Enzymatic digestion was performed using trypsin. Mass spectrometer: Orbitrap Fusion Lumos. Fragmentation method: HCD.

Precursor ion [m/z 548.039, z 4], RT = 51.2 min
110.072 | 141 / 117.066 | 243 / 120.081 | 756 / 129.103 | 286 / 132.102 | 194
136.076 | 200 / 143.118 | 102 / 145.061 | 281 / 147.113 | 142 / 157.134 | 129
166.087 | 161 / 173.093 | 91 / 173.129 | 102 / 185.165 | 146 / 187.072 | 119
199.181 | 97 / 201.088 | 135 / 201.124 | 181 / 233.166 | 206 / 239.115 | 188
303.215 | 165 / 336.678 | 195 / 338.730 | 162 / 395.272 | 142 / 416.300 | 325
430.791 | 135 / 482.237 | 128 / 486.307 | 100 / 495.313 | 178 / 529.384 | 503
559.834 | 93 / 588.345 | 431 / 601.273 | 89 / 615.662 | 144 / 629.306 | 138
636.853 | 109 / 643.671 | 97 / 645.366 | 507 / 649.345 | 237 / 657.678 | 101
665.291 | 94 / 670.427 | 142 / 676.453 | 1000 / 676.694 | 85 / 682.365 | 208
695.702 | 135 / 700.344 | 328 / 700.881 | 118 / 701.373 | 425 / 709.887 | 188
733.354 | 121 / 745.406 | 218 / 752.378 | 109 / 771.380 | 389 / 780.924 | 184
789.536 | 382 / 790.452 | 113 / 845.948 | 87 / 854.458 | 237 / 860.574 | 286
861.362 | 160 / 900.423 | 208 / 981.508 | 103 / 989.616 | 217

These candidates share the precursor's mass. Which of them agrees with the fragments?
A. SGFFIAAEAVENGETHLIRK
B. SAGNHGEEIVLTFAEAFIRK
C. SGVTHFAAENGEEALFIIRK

C, SGVTHFAAENGEEALFIIRK.

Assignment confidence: confident, 99%
What each peak is: imm. H at 110.072 | a2 at 117.066 | imm. F at 120.081 | y1-H2O at 129.103 | b2 at 145.061 | y1 at 147.113 | internal AE-CO at 173.093 | internal VT-CO at 173.129 | internal GE at 187.072 | internal AE at 201.088 | internal VT at 201.124 | internal TH at 239.115 | y2 at 303.215 | y5++ at 338.730 | y6++ at 395.272 | y3 at 416.300 | y7++ at 430.791 | b5 at 482.237 | y8-H2O++ at 486.307 | y8++ at 495.313 | y4 at 529.384 | y9++ at 559.834 | y10++ at 588.345 | y16+++ at 615.662 | b6 at 629.306 | y11-NH3++ at 636.853 | y11++ at 645.366 | y17+++ at 649.345 | b13++ at 665.291 | y5 at 676.453 | y18+++ at 682.365 | b7 at 700.344 | y12-H2O++ at 700.881 | y19+++ at 701.373 | y12++ at 709.887 | y13++ at 745.406 | b8 at 771.380 | y14++ at 780.924 | y6 at 789.536 | y15-NH3++ at 845.948 | y15++ at 854.458 | y7 at 860.574 | b9 at 900.423 | y8 at 989.616